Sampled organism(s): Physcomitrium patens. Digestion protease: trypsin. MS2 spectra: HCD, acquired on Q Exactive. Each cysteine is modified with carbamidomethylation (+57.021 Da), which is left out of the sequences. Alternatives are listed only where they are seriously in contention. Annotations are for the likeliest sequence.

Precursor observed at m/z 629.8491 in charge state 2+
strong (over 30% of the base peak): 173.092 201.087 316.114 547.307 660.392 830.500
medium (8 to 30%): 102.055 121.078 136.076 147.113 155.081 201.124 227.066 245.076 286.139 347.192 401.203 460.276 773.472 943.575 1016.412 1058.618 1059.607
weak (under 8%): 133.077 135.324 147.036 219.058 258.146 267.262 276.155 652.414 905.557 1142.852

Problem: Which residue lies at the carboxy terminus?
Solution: K (lysine).

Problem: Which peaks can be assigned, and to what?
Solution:
ion	m/z
b3	316.114
b2	201.087
y8	830.500
a2	173.092
y5	547.307
y6	660.392
y10	1058.618
LS internal	201.124
imm. E	102.055
y3	347.192
y9	943.575
DLG internal	286.139
y7	773.472
ED internal	245.076
y1	147.113
y4	460.276
ED-H2O internal	227.066
SLAE internal	401.203
y2	276.155
y2-H2O	258.146

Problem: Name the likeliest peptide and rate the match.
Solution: AEDLGLLSLAEK
Estimated confidence: high

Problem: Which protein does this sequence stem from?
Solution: DUF1118 domain-containing protein (LOC112276765, A0A2K1IF16), residues 124 to 135.

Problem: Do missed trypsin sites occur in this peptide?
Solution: None.

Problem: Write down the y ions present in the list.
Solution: y1, y2, y3, y4, y5, y6, y7, y8, y9 and y10.

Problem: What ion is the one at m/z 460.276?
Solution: Peak at m/z 460.276, assigned y4: the last 4 residues (LAEK), charge 1+.